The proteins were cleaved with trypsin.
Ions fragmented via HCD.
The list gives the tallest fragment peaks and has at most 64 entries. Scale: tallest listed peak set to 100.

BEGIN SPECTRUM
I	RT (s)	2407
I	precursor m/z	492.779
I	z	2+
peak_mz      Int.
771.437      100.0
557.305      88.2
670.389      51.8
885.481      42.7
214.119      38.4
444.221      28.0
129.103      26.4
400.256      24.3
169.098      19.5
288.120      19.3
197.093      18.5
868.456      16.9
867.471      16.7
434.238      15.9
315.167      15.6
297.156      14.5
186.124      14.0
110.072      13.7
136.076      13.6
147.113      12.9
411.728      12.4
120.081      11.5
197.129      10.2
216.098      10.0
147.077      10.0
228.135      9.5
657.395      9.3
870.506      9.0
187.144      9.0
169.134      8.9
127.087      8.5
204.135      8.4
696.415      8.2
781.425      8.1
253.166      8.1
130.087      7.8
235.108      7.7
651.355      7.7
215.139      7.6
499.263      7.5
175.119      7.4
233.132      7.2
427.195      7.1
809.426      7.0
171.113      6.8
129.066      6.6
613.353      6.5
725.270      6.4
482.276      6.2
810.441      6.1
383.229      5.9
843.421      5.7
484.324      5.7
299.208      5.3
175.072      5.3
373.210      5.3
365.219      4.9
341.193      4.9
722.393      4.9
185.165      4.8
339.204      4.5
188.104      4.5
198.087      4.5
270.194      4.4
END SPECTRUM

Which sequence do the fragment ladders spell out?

Converting the precursor at m/z 492.779 (2+) to neutral mass gives 983.543 Da.

With water plus a proton (19.018) as the starting point, the y ladder from the C-terminus reads:
y? 288.120: +269.102 = a gap (residues unknown)
y? 444.221: +156.101 = R
y? 557.305: +113.084 = L/I
y? 670.389: +113.084 = L/I
y? 771.437: +101.048 = T
y? 885.481: +114.044 = N
What is left from the last y ion to MH+: 99.07 = V

b series | from N-terminus | start H+ (1.007):
b2 214.119: +213.112 = a gap that may be G + R, or N + V (this step gives no order)
b3 315.167: +101.048 = T

Sequence with mass gaps: VNTLLR<gap 269.102>. Leu and Ile weigh the same, so both are written L.

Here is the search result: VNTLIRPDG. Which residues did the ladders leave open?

PDG accounts for the 269.102 gap (calc. 269.101).
Its calculated mass is 983.540 Da, and the precursor gives 983.543.

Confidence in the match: 0.99
Fragment annotation: a2 = 186.124, int. TL-CO = 187.144, int. NT-CO = 188.104, b2-NH3 = 197.093, int. TL-H2O = 197.129, int. NT-H2O = 198.087, b2 = 214.119, int. TL = 215.139, int. NT = 216.098, int. IR = 270.194, y3 = 288.120, b3-H2O = 297.156, b3 = 315.167, y4-NH3 = 427.195, y8-H2O 2+ = 434.238, y4 = 444.221, int. IRPD = 482.276, int. TLIR = 484.324, y5 = 557.305, y6 = 670.389, y7 = 771.437, y8-H2O = 867.471, y8-NH3 = 868.456, y8 = 885.481